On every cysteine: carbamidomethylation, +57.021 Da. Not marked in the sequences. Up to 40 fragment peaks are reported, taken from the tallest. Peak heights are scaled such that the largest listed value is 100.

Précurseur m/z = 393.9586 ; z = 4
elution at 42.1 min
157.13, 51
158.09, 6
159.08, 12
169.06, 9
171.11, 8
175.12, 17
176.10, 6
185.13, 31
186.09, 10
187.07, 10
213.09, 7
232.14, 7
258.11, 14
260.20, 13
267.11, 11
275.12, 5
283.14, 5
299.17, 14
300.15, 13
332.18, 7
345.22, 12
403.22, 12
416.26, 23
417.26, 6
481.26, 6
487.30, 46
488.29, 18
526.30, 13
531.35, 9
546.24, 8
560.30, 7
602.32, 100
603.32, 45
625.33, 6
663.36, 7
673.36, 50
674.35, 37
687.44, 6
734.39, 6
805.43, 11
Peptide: IGQPDTGVAAHHELK
Posterior probability: 99%
Lower-ranked matches: -
Mods: none
Chemical formula: C68H109N21O22
Calculated monoisotopic mass: 1571.8056 Da
Precursor error: -0.2 ppm
Share of listed intensity explained: 15%
Precursor neutral mass: 1571.805 Da
Residues the ladder does not order: I1-G2, P4-T6, G7-V8, H12-E13, L14-K15
Fragment ions: 171.11 b2, 176.10 y4³⁺, 260.20 y2, 299.17 b3, 332.18 y5²⁺, 403.22 y7²⁺, 481.26 y9²⁺, 526.30 y4, 663.36 y5, 734.39 y6, 805.43 y7
Probably mixed in: LADAALGR (2+, m/z 393.73): 175.12 y1, 185.13 b2, 232.14 y2, 300.15 b3, 345.22 y3, 416.26 y4, 487.30 y5, 602.32 y6, 673.36 y7

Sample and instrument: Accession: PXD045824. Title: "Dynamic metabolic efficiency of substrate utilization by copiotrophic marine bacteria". The study's record names Alteromonas macleodii and Ruegeria pomeroyi DSS-3. Proteins were proteolysed with trypsin. Instrument | Orbitrap Fusion.